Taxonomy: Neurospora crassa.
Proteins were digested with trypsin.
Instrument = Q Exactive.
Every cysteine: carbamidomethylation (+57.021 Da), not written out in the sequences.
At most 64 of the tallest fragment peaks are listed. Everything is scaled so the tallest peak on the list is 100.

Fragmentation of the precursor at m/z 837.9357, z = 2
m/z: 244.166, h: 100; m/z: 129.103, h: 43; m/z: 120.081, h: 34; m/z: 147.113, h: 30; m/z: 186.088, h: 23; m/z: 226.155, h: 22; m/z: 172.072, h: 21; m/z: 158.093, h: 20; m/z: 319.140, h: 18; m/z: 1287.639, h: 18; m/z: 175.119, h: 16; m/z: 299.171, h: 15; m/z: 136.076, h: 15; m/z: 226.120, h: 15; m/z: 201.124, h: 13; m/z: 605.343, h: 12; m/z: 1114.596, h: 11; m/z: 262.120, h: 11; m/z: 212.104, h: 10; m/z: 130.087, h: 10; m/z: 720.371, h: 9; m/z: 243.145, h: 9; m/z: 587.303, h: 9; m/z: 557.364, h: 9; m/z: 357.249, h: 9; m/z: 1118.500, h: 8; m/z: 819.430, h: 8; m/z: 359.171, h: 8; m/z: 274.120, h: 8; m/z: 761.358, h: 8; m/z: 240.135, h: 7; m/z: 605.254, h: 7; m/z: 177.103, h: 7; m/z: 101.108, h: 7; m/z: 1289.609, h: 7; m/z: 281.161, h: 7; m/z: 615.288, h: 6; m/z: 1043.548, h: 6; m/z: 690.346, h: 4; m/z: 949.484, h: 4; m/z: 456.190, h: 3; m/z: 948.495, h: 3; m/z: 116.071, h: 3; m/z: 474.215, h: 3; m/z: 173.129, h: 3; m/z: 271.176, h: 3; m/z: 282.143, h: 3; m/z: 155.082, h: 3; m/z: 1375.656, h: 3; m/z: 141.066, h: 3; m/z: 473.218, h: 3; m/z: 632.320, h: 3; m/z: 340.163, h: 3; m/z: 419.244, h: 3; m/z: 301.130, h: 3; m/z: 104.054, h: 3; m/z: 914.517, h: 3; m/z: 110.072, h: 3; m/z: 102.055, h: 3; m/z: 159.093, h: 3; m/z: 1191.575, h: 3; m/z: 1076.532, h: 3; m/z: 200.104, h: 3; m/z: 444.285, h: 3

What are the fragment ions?
101.108 [imm K], 102.055 [imm E], 120.081 [imm F], 129.103 [y1-H2O], 130.087 [y1-NH3], 147.113 [y1], 172.072 [b2], 173.129 [internal LS-CO], 201.124 [internal LS], 226.155 [y2-H2O], 243.145 [internal NK], 244.166 [y2], 262.120 [internal FN], 301.130 [b3-H2O], 319.140 [b3], 357.249 [y3], 444.285 [y4], 557.364 [y5], 615.288 [b6-NH3], 632.320 [b6], 761.358 [b7], 914.517 [y8], 1043.548 [y9], 1114.596 [y10], 1118.500 [b10]

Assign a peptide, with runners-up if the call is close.
NGFNKAELEDLSLPK
Estimated probability: 99%

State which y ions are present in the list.
y1, y2, y3, y4, y5, y8, y9 and y10.

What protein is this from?
Carboxypeptidase Y homolog A (cpyA, Q7RXW8), residues 491 to 505.

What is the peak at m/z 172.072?
The ion b2 gives the peak at m/z 172.072; it corresponds to the first 2 residues (NG), charge 1+.

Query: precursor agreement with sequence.
With a calculated m/z of 837.9385, the error comes to -3.3 ppm.